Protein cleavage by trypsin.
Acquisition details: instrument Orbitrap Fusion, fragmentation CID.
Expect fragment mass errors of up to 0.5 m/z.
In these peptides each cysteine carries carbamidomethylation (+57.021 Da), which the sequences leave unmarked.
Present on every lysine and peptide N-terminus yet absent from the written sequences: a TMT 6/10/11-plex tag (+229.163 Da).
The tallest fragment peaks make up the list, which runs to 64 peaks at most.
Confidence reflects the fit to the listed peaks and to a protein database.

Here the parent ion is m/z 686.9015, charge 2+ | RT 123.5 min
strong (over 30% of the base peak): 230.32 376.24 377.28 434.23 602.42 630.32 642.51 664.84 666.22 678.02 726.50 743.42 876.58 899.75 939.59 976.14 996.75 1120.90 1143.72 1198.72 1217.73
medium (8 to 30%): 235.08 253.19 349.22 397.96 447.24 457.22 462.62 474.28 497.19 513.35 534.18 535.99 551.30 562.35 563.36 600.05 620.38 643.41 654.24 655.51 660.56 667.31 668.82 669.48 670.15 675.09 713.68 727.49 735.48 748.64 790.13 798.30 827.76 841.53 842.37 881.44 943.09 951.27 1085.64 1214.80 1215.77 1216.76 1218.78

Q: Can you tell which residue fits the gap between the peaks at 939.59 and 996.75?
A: The peaks are 57.16 apart, matching glycine (G) with residue mass 57.02.

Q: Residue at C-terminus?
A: It is arginine (R).

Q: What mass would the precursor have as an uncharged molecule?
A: The m/z less the proton mass (1.00728), all multiplied by 2, is 1371.788 Da.

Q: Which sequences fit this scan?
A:
1) FGPVPATWLR	confident, 99%

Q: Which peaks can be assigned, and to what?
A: [(474.28, "y3"), (743.42, "y6"), (939.59, "y8"), (996.75, "y9"), (377.28, "b1"), (434.23, "b2"), (630.32, "b4"), (1085.64, "b8"), (1198.72, "b9"), (513.35, "b3-H2O"), (349.22, "a1"), (602.42, "a4"), (678.02, "p-H2O(2+)")]

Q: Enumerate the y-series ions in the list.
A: y3, y6, y8 and y9.

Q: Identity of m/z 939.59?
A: That's y8 at m/z 939.59, in other words the last 8 residues (PVPATWLR), charge 1+.